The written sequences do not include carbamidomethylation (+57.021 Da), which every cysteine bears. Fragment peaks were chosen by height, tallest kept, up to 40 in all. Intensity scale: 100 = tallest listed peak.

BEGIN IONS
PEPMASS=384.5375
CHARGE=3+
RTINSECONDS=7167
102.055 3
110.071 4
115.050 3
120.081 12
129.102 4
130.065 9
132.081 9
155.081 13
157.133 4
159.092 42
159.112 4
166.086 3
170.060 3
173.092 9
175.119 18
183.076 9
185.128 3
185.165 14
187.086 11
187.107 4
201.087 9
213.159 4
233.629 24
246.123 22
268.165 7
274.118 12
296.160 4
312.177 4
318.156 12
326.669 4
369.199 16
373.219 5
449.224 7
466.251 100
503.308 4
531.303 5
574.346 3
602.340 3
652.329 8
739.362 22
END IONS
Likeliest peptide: EAIVSWPGHR, 99%
Mods: none
Formula: C52H78N16O14
Calculated monoisotopic mass: 1150.5883 Da
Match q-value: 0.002
Residues whose order the peaks leave open: E1-A2, I3-V4
Peak annotations: 102.055 = a1, 110.071 = imm(H), 155.081 = int. PG, 157.133 = int. AI-CO, 159.092 = imm(W), 159.112 = int. VS-CO, 173.092 = a2, 175.119 = y1, 183.076 = b2-H2O, 185.128 = int. AI, 185.165 = int. IV-CO, 187.107 = int. VS, 201.087 = b2, 213.159 = int. IV, 233.629 = y4++, 246.123 = int. SW-CO, 274.118 = int. SW, 296.160 = b3-H2O, 312.177 = y2, 318.156 = y5-NH3++, 326.669 = y5++, 369.199 = y3, 449.224 = y4-NH3, 466.251 = y4, 652.329 = y5, 739.362 = y6

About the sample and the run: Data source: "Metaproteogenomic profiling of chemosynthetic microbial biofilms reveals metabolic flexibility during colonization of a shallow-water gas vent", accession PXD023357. Recorded for this sample: organism: microbial mat metagenome (Epsilon- and Gammaproteobacteria); material: filamentous microbial biofilm; setting: shallow-water marine gas vent, about 3 m depth; extract: total protein, Laemmli buffer and urea, in-gel trypsin digest; method: label-free nanoLC-MS/MS, C18, Q Exactive HF, data-dependent acquisition. Digested with trypsin.